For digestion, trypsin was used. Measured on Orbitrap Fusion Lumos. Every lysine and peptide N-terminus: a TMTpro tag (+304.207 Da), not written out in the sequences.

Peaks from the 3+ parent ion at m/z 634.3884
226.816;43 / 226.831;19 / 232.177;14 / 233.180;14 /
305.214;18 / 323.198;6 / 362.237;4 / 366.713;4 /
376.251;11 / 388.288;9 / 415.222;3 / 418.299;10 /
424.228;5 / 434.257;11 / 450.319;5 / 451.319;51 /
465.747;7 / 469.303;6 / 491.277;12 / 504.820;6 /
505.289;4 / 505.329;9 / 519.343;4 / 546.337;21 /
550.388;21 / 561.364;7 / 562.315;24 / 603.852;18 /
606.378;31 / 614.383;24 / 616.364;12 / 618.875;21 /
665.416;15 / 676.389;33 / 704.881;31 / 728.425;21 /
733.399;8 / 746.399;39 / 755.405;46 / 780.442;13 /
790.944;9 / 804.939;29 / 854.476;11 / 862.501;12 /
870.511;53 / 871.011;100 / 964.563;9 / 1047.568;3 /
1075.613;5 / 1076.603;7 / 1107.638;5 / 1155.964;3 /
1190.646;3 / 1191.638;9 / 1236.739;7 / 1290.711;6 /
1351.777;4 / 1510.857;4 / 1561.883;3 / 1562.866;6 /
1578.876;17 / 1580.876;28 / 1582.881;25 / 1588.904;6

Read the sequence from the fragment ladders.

Precursor (3+) at m/z 634.3884: neutral mass 1900.143 Da.

y ladder (C-terminus first), start = water + proton (19.018):
y1 451.319: +432.301 = K(+304.21)
y2 550.388: +99.069 = V
y3 665.416: +115.028 = D
y4 780.442: +115.026 = D
y6 964.563: +184.121 = a gap that fits A + L/I (order open)
Step from the last y ion to MH+: 936.59 = an unread stretch

In the b series, reading runs from the N-terminus and begins at a proton (1.007):
b1 376.251: +375.244 = A with the terminal +304.21
b2 505.289: +129.038 = E
b ion 1236.739: +731.450 = an unread stretch
b ion 1351.777: +115.038 = D
The last b ion falls 531.36 short of MH+ minus water, which corresponds to a gap that fits K(+304.21) + V (order open)

Across the two ladders, b 505.289 to the complement of y 964.563: 432.31 = K(+304.21)

Putting the steps together: AEK[184.121 Da]DDVK. This is not a full sequence.

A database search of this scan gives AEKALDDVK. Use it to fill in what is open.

184.121: AL, 184.121 by calculation
The whole peptide comes to 1900.145 Da, against 1900.143 measured.

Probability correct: 99%
Ions assigned: 305.214: intact tag; 376.251: b1+; 451.319: y1+; 469.303: b3++; 504.820: b4++; 505.289: b2+; 550.388: y2+; 561.364: b5++; 618.875: b6++; 665.416: y3+; 676.389: b7++; 780.442: y4+; 964.563: y6+; 1236.739: b6+; 1351.777: b7+